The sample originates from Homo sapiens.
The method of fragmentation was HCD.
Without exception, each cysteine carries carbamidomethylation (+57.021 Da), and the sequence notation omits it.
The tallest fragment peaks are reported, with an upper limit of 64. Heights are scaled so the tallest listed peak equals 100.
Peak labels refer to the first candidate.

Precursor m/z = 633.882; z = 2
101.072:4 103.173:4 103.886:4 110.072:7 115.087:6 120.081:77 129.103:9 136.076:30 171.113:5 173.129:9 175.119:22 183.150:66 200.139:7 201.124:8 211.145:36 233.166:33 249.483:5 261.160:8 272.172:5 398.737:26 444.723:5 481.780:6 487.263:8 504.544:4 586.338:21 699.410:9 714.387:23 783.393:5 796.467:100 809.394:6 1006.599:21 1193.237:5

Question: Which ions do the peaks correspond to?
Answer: 101.072: Q immonium, 120.081: F immonium, 175.119: y(1), 183.150: int. LP-CO, 211.145: int. LP, 233.166: a(2), 261.160: b(2), 272.172: y(2), 398.737: y(7)++, 487.263: y(4), 586.338: y(5), 699.410: y(6), 796.467: y(7), 1006.599: y(9)

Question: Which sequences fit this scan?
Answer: FLPLPLVQSPR
Chance of being right: 99%

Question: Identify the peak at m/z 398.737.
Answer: Peak at m/z 398.737, assigned y(7)++: the last 7 residues (PLVQSPR), charge 2+.

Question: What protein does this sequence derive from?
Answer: Integrator complex subunit 9 (INTS9, Q9NV88), residues 38 to 48.

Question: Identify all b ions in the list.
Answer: b2.

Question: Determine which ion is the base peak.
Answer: It is y(7) at m/z 796.467: the last 7 residues (PLVQSPR), charge 1+.